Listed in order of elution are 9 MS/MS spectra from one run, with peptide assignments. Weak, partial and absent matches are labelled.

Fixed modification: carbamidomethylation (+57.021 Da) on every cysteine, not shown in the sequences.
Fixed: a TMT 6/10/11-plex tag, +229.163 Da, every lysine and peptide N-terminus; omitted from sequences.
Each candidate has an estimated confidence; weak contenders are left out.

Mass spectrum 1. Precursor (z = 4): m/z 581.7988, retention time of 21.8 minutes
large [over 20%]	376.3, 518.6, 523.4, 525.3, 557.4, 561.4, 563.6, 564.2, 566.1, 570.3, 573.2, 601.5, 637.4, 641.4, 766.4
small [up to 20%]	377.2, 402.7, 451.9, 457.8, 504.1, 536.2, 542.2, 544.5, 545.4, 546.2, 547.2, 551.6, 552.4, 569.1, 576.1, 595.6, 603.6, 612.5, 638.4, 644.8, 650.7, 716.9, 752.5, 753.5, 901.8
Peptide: RAPSSVAHTSM[+15.9949]SDN[+0.9840]GGFK - 0.90
Fragment assignments: {"y1": 376.3, "y2": 523.4, "y4": 637.4, "y5": 752.5, "b4": 641.4, "b8(2+)": 518.6, "b9(2+)": 569.1, "b10(2+)": 612.5, "b11(3+)": 457.8, "b13(3+)": 525.3, "b14(3+)": 563.6, "b16(2+)": 901.8, "b16(3+)": 601.5, "y1 isotope": 377.2, "y4 isotope": 638.4}

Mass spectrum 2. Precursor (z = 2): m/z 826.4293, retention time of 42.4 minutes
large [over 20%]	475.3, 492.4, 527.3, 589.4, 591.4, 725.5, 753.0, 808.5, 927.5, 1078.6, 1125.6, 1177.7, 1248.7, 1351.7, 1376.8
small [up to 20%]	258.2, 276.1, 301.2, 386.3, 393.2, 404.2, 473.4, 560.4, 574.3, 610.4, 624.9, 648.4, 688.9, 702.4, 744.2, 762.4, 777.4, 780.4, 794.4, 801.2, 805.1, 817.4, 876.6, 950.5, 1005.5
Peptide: APEPTPQQVAQQQ[+0.9840] - 0.85 or APEPTPQQVAQQ[+0.9840]Q - 0.15
Fragment assignments (first sequence): {"y2": 276.1, "y3": 404.2, "y4": 475.3, "y5": 574.3, "y6": 702.4, "y8": 927.5, "y10": 1125.6, "y12": 1351.7, "b1": 301.2, "b3": 527.3, "b5": 725.5, "b7": 950.5, "b8": 1078.6, "b9": 1177.7, "b10": 1248.7, "b11": 1376.8, "y2-18": 258.2, "y3-18": 386.3, "parent-18(2+)": 817.4}

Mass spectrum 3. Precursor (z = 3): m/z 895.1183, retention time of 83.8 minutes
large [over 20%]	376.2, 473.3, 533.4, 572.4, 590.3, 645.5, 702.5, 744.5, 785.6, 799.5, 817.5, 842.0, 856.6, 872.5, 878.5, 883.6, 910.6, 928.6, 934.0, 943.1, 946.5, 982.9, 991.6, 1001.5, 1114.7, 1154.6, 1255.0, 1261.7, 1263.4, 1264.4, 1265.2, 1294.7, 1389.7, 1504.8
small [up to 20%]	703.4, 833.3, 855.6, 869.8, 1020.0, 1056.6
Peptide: DQVTAQEIFQDNHED[-18.0106]GPTAK - 0.60 or DQVTAQEIFQDNHE[-18.0106]DGPTAK - 0.25
Fragment assignments (first sequence): {"y1": 376.2, "y4": 645.5, "y5": 702.5, "y6": 799.5, "y7": 928.6, "y8(2+)": 533.4, "y9(2+)": 590.3, "y10": 1294.7, "y12(2+)": 785.6, "y13(2+)": 842.0, "y17(2+)": 1056.6, "b2": 473.3, "b3": 572.4, "b5": 744.5, "b6": 872.5, "b7": 1001.5, "b8": 1114.7, "b9": 1261.7, "b10": 1389.7, "b11": 1504.8, "b13(2+)": 878.5, "b14(2+)": 943.1, "b15(2+)": 991.6, "b16(2+)": 1020.0, "b19(2+)": 1154.6, "y7-18": 910.6, "b6-17": 855.6, "b14-18(2+)": 934.0, "y5 isotope": 703.4}

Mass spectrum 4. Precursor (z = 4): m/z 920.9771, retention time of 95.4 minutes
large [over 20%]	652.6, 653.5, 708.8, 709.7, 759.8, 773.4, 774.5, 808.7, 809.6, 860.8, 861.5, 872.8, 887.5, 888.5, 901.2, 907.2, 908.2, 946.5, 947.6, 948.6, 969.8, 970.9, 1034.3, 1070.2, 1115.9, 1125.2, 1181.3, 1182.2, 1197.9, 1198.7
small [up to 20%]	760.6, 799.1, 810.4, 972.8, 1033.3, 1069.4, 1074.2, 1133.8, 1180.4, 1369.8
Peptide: NTNTINN[+0.9840]GTQQQAQSMTTTIKPGDDWK - 0.30 or N[+0.9840]TNTINNGTQQQAQSMTTTIKPGDDWK - 0.05 or NTNTIN[+0.9840]NGTQQQAQSMTTTIKPGDDWK - 0.05 or NTN[+0.9840]TINNGTQQQAQSMTTTIKPGDDWK - 0.05 or other - 0.55
Fragment assignments (first sequence): {"y6": 946.5, "y7(2+)": 652.6, "y13(2+)": 969.8, "y15(2+)": 1069.4, "b5": 773.4, "b6": 887.5, "b13(2+)": 808.7, "b14(2+)": 872.8, "b15-18(2+)": 907.2}

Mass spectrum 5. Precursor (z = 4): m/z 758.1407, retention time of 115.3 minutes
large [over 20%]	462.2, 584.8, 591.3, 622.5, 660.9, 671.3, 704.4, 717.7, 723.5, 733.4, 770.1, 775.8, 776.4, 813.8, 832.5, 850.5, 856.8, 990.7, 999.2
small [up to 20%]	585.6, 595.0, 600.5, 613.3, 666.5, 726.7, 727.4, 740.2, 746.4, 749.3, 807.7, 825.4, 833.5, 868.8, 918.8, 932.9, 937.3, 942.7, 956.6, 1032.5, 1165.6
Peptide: YPALHKPENQDIDW[+31.9898]GALEGETR - 0.40 or other - 0.60
Fragment assignments: {"y4": 462.2, "y5": 591.3, "y6": 704.4, "y8": 832.5, "y10": 1165.6, "b12(3+)": 622.5, "b13(2+)": 990.7, "b13(3+)": 660.9, "b16(3+)": 776.4, "b18(3+)": 856.8, "b6(2+) or b11(3+)": 584.8, "y8 isotope": 833.5}

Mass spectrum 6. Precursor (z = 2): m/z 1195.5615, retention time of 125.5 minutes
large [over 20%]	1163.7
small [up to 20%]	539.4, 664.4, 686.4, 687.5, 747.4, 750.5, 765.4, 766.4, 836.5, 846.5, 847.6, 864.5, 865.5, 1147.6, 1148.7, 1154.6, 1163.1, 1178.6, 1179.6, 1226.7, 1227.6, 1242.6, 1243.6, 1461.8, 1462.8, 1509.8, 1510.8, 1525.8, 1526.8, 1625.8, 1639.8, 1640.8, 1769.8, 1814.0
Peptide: ESMSTVPADFETDESVLM[+15.9949]R via the M+1 peak - 0.90
Fragment assignments: {"y6": 750.5, "y7": 865.5, "y10": 1242.6, "y13": 1525.8, "b4": 664.4, "b5": 765.4, "b6": 864.5, "b9": 1147.6, "b13": 1639.8, "b5-18": 747.4, "b6-18": 846.5, "b5 isotope": 766.4, "b6-18 isotope": 847.6}

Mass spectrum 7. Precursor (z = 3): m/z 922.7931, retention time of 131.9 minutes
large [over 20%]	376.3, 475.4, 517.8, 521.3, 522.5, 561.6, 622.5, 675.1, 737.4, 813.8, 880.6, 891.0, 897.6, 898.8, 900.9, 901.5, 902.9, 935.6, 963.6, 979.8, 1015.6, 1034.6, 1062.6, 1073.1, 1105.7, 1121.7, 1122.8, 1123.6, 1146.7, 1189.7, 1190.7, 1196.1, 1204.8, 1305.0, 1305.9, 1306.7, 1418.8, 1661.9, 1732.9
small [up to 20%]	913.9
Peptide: Q[+0.9840]YPWGTVQVENEAHCDFVK - 0.65 or QYPWGTVQ[+0.9840]VENEAHCDFVK - 0.10 or QYPWGTVQVEN[+0.9840]EAHCDFVK - 0.10 or other - 0.15
Fragment assignments (first sequence): {"y1": 376.3, "y2": 475.4, "y3": 622.5, "y4": 737.4, "y5": 897.6, "y6": 1034.6, "y6(2+)": 517.8, "y7": 1105.7, "y9(2+)": 675.1, "y13(2+)": 902.9, "y18(2+)": 1204.8, "b2": 522.5, "b6": 963.6, "b7": 1062.6, "b10": 1418.8, "b12": 1661.9, "b13": 1732.9, "b14(2+)": 935.6, "b15(2+)": 1015.6, "b16(2+)": 1073.1, "b17(2+)": 1146.7, "b18(2+)": 1196.1, "y5-17": 880.6}

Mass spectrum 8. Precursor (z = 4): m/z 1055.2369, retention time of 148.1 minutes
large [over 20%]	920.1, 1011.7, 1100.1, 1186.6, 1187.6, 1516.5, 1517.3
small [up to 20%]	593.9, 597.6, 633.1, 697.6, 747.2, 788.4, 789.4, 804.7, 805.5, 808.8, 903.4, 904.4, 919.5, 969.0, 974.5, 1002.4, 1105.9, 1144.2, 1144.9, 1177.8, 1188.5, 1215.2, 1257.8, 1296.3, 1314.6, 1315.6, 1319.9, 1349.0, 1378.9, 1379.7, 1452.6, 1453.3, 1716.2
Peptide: HLATGHYLAAEVDPDFEEECLEFQPSVDPDQDASR via the M+1 peak - 0.85 or other - 0.15
Fragment assignments: {"y7": 788.4, "y8": 903.4, "y9": 1002.4, "y11": 1186.6, "y11(2+)": 593.9, "y12": 1314.6, "b9(2+)": 597.6, "b10(2+)": 633.1, "b11(2+)": 697.6, "b12(2+)": 747.2, "b13(2+)": 804.7, "b19(2+)": 1177.8, "b20(2+)": 1257.8, "b22(2+)": 1378.9, "b22(3+)": 919.5, "b23(2+)": 1452.6, "b24(2+)": 1516.5, "b27(3+)": 1105.9, "b28(3+)": 1144.2, "y7 isotope": 789.4, "y8 isotope": 904.4, "y11 isotope": 1187.6, "y12 isotope": 1315.6}

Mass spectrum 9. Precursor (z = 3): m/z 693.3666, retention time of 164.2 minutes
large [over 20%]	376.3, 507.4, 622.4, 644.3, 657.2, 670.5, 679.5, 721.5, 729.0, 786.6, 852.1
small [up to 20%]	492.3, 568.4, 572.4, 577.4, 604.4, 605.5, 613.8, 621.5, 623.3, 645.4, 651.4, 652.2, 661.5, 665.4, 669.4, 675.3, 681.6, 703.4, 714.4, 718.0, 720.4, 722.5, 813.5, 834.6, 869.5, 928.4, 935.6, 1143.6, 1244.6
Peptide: S[+27.9949]WLPQNCTLVDMK - 0.85 or other - 0.15
Fragment assignments: {"y1": 376.3, "y2": 507.4, "y3": 622.4, "y4": 721.5, "y5": 834.6, "y6": 935.6, "y9(2+)": 669.4, "y10(2+)": 718.0, "b3": 644.3, "b5": 869.5, "b6(2+)": 492.3, "b7": 1143.6, "b7(2+)": 572.4, "b8": 1244.6, "b9(2+)": 679.5, "b10(2+)": 729.0, "b11(2+)": 786.6, "b12(2+)": 852.1, "y3-18": 604.4, "y4-18": 703.4, "b8-18(2+)": 613.8, "b9-18(2+)": 670.5, "y3 isotope": 623.3, "b3 isotope": 645.4, "y4 isotope": 722.5}

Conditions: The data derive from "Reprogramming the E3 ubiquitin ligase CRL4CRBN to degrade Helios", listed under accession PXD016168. Species sampled: Homo sapiens. Cleavage enzyme: trypsin. Spectra were acquired by CID fragmentation; the instrument was Orbitrap Fusion Lumos. Expect fragment mass errors of up to 0.5 m/z.